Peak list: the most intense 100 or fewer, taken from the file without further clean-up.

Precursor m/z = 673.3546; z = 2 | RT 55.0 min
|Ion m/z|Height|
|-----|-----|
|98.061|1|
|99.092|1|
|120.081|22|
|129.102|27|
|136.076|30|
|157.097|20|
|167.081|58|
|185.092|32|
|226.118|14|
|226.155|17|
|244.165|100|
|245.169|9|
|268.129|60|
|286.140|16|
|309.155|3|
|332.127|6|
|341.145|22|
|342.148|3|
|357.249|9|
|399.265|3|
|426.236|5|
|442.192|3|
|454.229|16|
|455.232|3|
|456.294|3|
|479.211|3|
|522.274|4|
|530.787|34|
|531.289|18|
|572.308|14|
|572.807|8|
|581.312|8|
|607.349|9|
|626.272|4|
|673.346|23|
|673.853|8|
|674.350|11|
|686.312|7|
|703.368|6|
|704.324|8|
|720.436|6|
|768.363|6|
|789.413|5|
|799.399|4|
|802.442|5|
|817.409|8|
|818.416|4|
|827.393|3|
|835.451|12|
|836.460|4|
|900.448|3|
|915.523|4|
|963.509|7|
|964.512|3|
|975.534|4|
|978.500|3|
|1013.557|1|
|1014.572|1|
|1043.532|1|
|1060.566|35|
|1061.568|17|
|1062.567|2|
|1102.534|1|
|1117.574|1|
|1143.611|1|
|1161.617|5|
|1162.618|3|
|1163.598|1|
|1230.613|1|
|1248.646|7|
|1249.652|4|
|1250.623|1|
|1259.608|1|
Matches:
- PSTPQDISYLPK, 99%
Modifications: none
Formula: C61H96N14O20
Calculated monoisotopic mass: 1344.6925 Da
Mass error: +1.6 ppm
Intensity explained: 80%
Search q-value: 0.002
Protein: Sal-like protein 4 (Sall4, Q8BX22)
Peptide ends: one end was not made by the enzyme
Matched peaks:
mz,ion
244.165,y2+ +PK
357.249,y3+ +L
607.349,y5+ +SY
835.451,y7+ +DI
963.509,y8+ +Q
1060.566,y9+ +P
530.787,y9++
1161.617,y10+ +T
581.312,y10++
1248.646,y11+ +S
185.092,b2+ +PS
286.140,b3+ +T
626.272,b6+ +PQD
1102.534,b10+
129.102,y1-H2O+
226.155,y2-H2O+
1043.532,y9-NH3+
522.274,y9-NH3++
1143.611,y10-H2O+
572.308,y10-H2O++
167.081,b2-H2O+
268.129,b3-H2O+
157.097,a2+
226.118,internal PQ
341.145,internal PQD
442.192,internal TPQD
454.229,internal PQDI
479.211,internal DISY
704.324,internal PQDISY
136.076,imm Y
245.169,y2+ M+1
342.148,internal PQD M+1
455.232,internal PQDI M+1
531.289,y9++ M+1
572.807,y10-H2O++ M+1
836.460,y7+ M+1
964.512,y8+ M+1
1061.568,y9+ M+1
1062.567,y9+ M+2
1162.618,y10+ M+1
1249.652,y11+ M+1

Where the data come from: This one is from Mus musculus. The sample: material: nuclear extract; extract: GFP-trap immunoprecipitate. The digesting enzyme was trypsin. Instrument: Q Exactive HF-X (fragmentation by HCD).